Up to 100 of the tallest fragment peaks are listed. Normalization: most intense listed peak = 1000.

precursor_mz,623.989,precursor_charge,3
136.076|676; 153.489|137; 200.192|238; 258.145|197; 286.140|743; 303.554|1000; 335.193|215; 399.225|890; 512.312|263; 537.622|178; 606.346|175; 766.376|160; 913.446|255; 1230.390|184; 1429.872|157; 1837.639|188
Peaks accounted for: y3 +TSK 335.193 | y6 +SLA 606.346 | y7 +C[Carbamidomethyl] 766.376 | y8 +F 913.446 | b2 +[Carbamidomethyl]-VE 286.140 | b3 +L 399.225 | b4 +L 512.312 | a2 258.145 | immonium Y 136.076
Candidate: [Carbamidomethyl]-VELLYNPAFC[Carbamidomethyl]SLATSK (35%)
Neutral mass: 1868.945 Da

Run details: The sample was taken from Equus caballus. Sample conditions: material: dentin. Digestion enzyme: trypsin. MS instrument: Q Exactive HF.